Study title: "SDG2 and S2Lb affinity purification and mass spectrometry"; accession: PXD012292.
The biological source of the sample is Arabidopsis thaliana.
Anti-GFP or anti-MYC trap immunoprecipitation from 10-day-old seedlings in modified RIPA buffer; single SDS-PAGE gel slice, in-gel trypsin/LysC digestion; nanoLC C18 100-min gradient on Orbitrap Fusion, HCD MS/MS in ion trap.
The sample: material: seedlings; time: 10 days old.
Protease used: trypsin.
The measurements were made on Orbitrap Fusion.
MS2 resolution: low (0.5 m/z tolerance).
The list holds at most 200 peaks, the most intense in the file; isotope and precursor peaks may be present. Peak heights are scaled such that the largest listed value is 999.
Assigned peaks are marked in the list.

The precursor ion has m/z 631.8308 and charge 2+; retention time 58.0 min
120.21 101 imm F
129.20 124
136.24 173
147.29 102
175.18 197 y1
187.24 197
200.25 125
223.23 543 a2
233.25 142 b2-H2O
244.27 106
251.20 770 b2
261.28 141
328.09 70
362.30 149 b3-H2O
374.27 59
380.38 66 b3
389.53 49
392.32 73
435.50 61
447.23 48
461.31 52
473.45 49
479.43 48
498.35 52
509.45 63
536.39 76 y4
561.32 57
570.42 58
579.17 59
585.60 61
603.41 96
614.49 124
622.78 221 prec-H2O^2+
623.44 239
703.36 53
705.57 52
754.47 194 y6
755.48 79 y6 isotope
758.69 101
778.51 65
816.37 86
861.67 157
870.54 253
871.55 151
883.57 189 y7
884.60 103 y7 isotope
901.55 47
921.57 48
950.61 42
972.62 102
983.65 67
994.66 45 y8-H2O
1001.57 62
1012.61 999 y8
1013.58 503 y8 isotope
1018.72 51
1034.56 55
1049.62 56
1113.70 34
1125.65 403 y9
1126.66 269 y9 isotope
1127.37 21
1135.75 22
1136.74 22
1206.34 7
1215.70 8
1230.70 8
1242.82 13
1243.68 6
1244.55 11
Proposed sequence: HLEEFATFLR (secure, 99%)
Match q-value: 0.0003
Precursor neutral mass: 1261.647 Da
Residues the ladder does not order: F5-A6, T7-L9